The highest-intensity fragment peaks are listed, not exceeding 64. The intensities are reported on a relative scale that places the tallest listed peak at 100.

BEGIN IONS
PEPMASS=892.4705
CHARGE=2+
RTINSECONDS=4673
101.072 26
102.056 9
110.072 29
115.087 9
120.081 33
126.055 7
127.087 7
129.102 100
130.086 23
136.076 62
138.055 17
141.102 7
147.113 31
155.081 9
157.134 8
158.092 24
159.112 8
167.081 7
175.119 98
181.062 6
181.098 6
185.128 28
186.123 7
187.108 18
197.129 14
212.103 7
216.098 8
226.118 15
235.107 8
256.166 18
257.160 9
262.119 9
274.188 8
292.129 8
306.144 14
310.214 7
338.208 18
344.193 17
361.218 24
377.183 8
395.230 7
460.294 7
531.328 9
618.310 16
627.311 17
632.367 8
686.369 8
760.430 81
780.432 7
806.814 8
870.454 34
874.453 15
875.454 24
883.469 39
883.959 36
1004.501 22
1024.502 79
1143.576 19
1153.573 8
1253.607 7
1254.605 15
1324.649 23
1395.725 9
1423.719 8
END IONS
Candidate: [Gln->pyro-Glu]-QLIGTQREDQTAVSVR
Probability correct: 0.99
Mods: cyclisation to pyroglutamate on the N-terminus; Chemical formula: C74H126N24O27; Theoretical neutral mass: 1782.9224 Da; Mass error: +2.3 ppm; Backbone bonds with an ion: 11 of 15; Protein's organism: Homo sapiens; Order taken from the database: Q1-I3, T5-R7
Annotated peaks: y1 175.119; y7 760.430; b9 1024.502; precursor-H2O²⁺ 883.469; precursor-NH3²⁺ 883.959; imm. Q 101.072; y1-NH3 158.092; y3 361.218; y8 875.454; b12 1324.649; y9 1004.501; y10-NH3 1143.576; b3 338.208; int(VS) 187.108; b11²⁺ 627.311; y3-NH3 344.193; b11-H2O²⁺ 618.310; a2 197.129; imm. E 102.056; y5 531.328; a13 1395.725; y2-NH3 257.160; int(VS-CO) 159.112; y2 274.188; y6 632.367; b13 1423.719; b11 1253.607; b4 395.230; b7 780.432; a3 310.214; y4 460.294

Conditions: The sample is from Homo sapiens. Conditions of this sample: material: peripheral blood mononuclear cells; treatment: inflammatory stimulation plus dexamethasone; extract: nuclear proteins; method: Q Exactive LC-MS/MS. Proteins were cut into peptides with trypsin. Fragmented by HCD.